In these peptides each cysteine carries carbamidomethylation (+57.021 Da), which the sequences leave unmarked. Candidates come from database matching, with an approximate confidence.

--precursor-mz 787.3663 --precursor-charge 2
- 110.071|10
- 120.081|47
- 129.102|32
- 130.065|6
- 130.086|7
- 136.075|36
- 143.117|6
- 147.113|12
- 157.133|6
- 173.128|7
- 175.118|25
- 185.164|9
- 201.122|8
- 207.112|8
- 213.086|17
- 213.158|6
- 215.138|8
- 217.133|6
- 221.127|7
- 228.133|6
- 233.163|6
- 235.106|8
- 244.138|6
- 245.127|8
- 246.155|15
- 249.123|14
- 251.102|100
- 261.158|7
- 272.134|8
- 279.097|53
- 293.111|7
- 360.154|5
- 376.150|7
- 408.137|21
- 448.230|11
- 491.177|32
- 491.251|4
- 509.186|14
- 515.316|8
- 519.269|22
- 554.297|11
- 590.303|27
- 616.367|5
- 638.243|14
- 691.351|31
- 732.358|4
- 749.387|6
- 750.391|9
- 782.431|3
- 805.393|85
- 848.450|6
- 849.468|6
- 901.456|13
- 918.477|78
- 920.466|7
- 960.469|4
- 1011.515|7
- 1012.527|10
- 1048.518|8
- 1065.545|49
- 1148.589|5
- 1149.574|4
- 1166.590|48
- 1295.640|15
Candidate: DYETFLNTAAW(+15.99)AR, probability 90%
PTMs: oxidation on W11 | Molecular formula: C71H100N18O23 | Calculated mass: 1572.7209 Da | Matched intensity: 74% | Bonds covered: 11 of 12 | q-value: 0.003 | Neutral mass: 1572.718 Da
Interpreted peaks:
- 110.071|10 ?
- 120.081|47 imm. F
- 129.102|32 ?
- 130.065|6 ?
- 130.086|7 ?
- 136.075|36 imm. Y
- 143.117|6 ?
- 147.113|12 ?
- 157.133|6 ?
- 173.128|7 ?
- 175.118|25 y(1)
- 185.164|9 ?
- 201.122|8 ?
- 207.112|8 ?
- 213.086|17 ?
- 213.158|6 ?
- 215.138|8 ?
- 217.133|6 ?
- 221.127|7 internal-TF-CO
- 228.133|6 internal-LN
- 233.163|6 internal-FL-CO
- 235.106|8 ?
- 244.138|6 ?
- 245.127|8 ?
- 246.155|15 y(2)
- 249.123|14 internal-TF
- 251.102|100 a(2)
- 261.158|7 internal-FL
- 272.134|8 ?
- 279.097|53 b(2)
- 293.111|7 internal-YE
- 360.154|5 ?
- 376.150|7 ?
- 408.137|21 b(3)
- 448.230|11 y(3)
- 491.177|32 b(4)-H2O
- 491.251|4 internal-ETFL
- 509.186|14 b(4)
- 515.316|8 ?
- 519.269|22 y(4)
- 554.297|11 ?
- 590.303|27 y(5)
- 616.367|5 ?
- 638.243|14 b(5)-H2O
- 691.351|31 y(6)
- 732.358|4 ?
- 749.387|6 ?
- 750.391|9 ?
- 782.431|3 ?
- 805.393|85 y(7)
- 848.450|6 ?
- 849.468|6 ?
- 901.456|13 y(8)-NH3
- 918.477|78 y(8)
- 920.466|7 ?
- 960.469|4 ?
- 1011.515|7 ?
- 1012.527|10 ?
- 1048.518|8 y(9)-NH3
- 1065.545|49 y(9)
- 1148.589|5 y(10)-H2O
- 1149.574|4 y(10)-NH3
- 1166.590|48 y(10)
- 1295.640|15 y(11)

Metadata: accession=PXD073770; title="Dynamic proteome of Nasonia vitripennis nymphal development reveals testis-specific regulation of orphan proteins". Source species: Nasonia vitripennis. Proteomic profiling of heads, legs and testes of Nasonia vitripennis males across four successive pupal stages (white, red-eyed white, bicolor, black nymph), with a focus on testis differentiation. Each tissue and stage was sampled as three independent pools of 64 wasps. The peptides result from digestion with trypsin. The data come from Q Exactive HF.